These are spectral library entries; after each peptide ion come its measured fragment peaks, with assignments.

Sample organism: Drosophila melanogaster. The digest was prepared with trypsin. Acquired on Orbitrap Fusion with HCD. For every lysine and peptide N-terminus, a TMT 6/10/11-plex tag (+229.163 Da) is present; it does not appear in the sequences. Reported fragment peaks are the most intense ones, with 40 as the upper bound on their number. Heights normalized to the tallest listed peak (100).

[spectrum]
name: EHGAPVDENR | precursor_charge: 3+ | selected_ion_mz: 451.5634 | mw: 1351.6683
Peak|m/z|RA|Annotation
1|248.640|100|b2++
2|234.643|80|
3|277.151|50|b3++
4|359.215|38|b1
5|553.297|35|b3
6|533.235|34|y4
7|169.134|27|PV-CO internal
8|418.207|26|y3
9|632.305|25|y5
10|729.358|23|y6
11|289.163|22|y2
12|263.154|17|
13|624.335|17|b4
14|596.340|15|a4
15|175.120|13|y1
16|496.275|12|b2
17|331.220|11|a1
18|230.172|10|intact tag
19|272.137|9|y2-NH3
20|312.670|7|b4++
21|312.157|7|PVD internal
22|298.673|7|
23|365.182|6|y6++
24|468.280|5|a2
25|197.130|4|PV internal
26|245.078|4|DE internal
27|158.093|4|y1-NH3
28|516.209|4|y4-NH3
29|225.638|4|
30|255.110|3|
31|525.302|3|a3
32|401.181|3|y3-NH3
33|400.196|3|y3-H2O
34|217.083|2|DE-CO internal
35|441.201|2|PVDE internal
36|239.635|2|b2-H2O++
37|366.143|2|
38|712.331|2|y6-NH3
39|195.089|2|HG internal
40|248.141|2|
Assignment confidence: 99%